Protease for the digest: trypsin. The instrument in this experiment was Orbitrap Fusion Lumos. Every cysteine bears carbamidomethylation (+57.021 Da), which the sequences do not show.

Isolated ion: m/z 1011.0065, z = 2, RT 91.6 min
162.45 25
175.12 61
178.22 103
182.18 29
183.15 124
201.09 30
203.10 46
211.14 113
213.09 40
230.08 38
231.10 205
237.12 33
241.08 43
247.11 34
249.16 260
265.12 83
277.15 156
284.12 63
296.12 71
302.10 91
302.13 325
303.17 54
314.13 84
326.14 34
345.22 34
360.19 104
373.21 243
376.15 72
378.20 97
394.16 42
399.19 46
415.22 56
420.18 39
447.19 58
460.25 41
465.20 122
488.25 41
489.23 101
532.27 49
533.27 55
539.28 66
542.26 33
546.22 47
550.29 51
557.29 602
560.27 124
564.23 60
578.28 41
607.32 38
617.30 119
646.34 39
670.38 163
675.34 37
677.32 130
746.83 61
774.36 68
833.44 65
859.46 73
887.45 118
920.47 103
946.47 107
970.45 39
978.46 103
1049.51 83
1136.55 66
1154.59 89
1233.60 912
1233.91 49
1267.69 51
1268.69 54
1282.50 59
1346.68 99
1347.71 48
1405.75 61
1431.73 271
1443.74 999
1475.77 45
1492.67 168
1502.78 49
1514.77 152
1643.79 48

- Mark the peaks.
  y3 +PEK (373.21); y4 +S (460.25); y5 +P (557.29); y6 +L (670.38); y7 +Y (833.44); y8 +S (920.47); y9 +E (1049.51); y10 +S (1136.55); y11 +P (1233.60); y11++ (617.30); y12 +L (1346.68); y13 +P (1443.74); y14 +A (1514.77); b2 +LY (277.15); b3 +T (378.20); b5 +EA (578.28); b6 +P (675.34); y5-H2O (539.28); b3-H2O (360.19); b4-H2O (489.23); b5-H2O (560.27); a2 (249.16); a5 (550.29); internal PL-CO (183.15); internal EA (201.09); internal TE-CO (203.10); internal PL (211.14); internal TE-H2O (213.09); internal TE (231.10); internal YT-CO (237.12); internal YT-H2O (247.11); internal YT (265.12); internal TEA-H2O (284.12); internal PSE-H2O (296.12); internal TEA (302.13); internal PSE (314.13); internal YTE-H2O (376.15); internal YTE (394.16); internal TEAP (399.19); internal YTEA (465.20); internal PSESY (564.23); internal PSESYL (677.32)

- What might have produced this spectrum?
  LYTEAPLPSESYLPSPEK
Probability correct: 0.99

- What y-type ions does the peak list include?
  y3, y4, y5, y6, y7, y8, y9, y10, y11, y12, y13 and y14.